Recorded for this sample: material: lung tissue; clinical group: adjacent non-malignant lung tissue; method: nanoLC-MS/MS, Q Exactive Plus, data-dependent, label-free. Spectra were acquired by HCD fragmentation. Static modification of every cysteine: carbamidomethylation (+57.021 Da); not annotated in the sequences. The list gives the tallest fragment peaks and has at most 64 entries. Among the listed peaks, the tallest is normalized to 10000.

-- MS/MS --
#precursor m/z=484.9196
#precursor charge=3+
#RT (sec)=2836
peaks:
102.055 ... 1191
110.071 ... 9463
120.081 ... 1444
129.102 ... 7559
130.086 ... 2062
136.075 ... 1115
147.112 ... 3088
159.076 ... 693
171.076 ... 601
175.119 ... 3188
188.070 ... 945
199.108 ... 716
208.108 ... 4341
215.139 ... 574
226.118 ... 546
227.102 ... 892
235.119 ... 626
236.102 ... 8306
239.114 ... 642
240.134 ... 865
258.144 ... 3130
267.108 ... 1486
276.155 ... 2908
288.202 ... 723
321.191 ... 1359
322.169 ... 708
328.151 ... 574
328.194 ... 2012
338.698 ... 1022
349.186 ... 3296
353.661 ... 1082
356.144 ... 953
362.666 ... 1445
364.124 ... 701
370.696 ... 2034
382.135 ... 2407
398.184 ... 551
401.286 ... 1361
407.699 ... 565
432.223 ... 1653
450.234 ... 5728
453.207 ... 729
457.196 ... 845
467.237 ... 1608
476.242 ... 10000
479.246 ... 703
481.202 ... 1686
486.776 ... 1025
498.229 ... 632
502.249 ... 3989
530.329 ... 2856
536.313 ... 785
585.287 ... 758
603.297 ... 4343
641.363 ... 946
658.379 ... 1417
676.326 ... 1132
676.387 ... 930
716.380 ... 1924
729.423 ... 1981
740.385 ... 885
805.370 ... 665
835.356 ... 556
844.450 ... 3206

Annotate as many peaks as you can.
175.119	y1+ +R
288.202	y2+ +L
401.286	y3+ +L
530.329	y4+ +E
729.423	y6+ +AQ
844.450	y7+ +D
486.776	y8++ +K
536.313	y9++ +V
267.108	b2+ +HE
382.135	b3+ +D
481.202	b4+ +V
362.666	b6++ +KD
398.184	b7++ +A
641.363	y5-NH3+
364.124	b3-H2O+
353.661	b6-H2O++
453.207	b8-H2O++
239.114	a2+
479.246	precursor-NH3+++
102.055	Imm-E
110.071	Imm-H

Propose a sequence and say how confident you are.
* HEDVKDAQELLR, probability 0.99